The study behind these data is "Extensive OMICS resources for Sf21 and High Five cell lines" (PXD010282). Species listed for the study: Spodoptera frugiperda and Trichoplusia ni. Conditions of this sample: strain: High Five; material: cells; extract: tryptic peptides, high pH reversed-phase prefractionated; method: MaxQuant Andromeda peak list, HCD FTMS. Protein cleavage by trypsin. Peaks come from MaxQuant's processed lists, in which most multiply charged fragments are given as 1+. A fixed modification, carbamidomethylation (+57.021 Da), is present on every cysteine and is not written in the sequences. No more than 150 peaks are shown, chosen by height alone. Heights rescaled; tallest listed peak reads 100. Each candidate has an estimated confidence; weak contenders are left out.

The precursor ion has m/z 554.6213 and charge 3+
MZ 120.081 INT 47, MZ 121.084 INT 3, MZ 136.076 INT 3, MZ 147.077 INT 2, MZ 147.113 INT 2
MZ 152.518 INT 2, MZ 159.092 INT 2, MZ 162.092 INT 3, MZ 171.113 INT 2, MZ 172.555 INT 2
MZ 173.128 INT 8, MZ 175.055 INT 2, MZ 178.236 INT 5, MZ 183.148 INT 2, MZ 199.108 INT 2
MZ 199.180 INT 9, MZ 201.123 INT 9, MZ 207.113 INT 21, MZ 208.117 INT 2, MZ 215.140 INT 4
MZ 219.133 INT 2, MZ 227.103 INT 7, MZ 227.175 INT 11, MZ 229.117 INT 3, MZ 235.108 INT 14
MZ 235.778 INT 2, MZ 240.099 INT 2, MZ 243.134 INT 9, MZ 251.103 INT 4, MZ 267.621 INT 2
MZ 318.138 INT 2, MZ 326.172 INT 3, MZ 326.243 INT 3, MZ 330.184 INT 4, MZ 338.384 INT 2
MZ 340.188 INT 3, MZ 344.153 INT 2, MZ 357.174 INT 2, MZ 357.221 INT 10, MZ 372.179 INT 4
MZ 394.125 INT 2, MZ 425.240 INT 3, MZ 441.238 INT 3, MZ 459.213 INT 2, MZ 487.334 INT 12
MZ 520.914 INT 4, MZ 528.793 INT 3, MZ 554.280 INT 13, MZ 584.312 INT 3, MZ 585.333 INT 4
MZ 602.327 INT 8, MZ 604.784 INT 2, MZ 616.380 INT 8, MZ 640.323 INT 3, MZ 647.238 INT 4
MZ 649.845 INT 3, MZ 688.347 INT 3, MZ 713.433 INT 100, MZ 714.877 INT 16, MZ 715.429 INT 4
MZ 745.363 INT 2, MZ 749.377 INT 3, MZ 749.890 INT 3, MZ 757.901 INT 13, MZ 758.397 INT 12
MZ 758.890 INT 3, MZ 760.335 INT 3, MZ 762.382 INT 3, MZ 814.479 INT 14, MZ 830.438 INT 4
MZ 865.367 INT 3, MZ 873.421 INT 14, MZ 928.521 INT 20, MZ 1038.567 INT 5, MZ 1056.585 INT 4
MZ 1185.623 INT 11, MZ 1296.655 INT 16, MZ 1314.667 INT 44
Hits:
#1 FSIEEQNTPEALRK	very high, 99%
PTMs: none
Molecular formula: C72H116N20O25
Theoretical neutral mass: 1660.8420 Da
Explained intensity: 70%
Cleavages seen: 11 of 13
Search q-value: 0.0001
Precursor neutral mass: 1660.842 Da
Residues the ladder does not order: A11-R13
Peaks accounted for:
120.08 F immonium
121.08 F immonium isotope
147.11 y(1)
171.11 int. TP-CO
173.13 int. SI-CO
199.11 int. TP
201.12 int. SI
207.11 a(2)
208.12 a(2) isotope
215.14 int. IE-CO
227.10 int. PE
235.11 b(2)
243.13 int. IE
330.18 b(3)-H2O
357.22 y(6)++
372.18 int. IEE
459.21 int. SIEE
487.33 y(4)
528.79 y(9)++
584.31 y(10)-H2O++
616.38 y(5)
713.43 y(6)
749.38 b(13)-H2O++
757.90 y(13)++
758.40 y(13)++ isotope
814.48 y(7)
928.52 y(8)
1038.57 y(9)-H2O
1056.59 y(9)
1185.62 y(10)
1296.66 y(11)-H2O
1314.67 y(11)